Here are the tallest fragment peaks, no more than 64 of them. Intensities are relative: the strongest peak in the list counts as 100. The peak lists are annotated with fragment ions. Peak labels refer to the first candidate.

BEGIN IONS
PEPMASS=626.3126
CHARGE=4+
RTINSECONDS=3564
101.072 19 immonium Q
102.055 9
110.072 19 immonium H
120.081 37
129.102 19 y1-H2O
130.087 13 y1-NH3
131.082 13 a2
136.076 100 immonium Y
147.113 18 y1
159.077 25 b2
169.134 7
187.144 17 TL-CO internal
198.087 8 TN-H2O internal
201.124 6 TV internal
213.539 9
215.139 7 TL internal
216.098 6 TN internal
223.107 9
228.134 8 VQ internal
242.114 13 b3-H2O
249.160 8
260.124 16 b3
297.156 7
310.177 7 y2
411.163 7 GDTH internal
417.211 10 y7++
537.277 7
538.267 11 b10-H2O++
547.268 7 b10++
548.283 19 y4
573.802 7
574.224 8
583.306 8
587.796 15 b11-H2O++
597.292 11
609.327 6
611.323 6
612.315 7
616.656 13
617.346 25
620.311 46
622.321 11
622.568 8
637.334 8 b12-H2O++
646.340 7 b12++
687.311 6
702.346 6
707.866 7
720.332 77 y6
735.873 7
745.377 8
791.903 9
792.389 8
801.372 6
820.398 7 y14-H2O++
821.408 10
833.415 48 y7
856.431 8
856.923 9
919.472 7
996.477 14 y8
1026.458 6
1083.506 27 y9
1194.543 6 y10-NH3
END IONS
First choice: TGTLTTNRM(ox)TVVQSYLGDTHYK - 0.99
PTMs: oxidation on M9
Theoretical neutral mass: 2501.2220 Da
Mass error: -0.3 ppm
Matched intensity: 62%
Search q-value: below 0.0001
Protein: Calcium-transporting ATPase (Atp2b3, Q0VF55)

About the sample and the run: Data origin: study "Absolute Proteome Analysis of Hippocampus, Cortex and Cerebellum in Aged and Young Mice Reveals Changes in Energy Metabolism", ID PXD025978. The sample comes from Mus musculus. Conditions of this sample: strain: C57BL/10J; extract: SDS lysate, MED FASP LysC and trypsin digest. Proteins were digested with trypsin. Mass spectrometer Q Exactive HF, fragmentation HCD.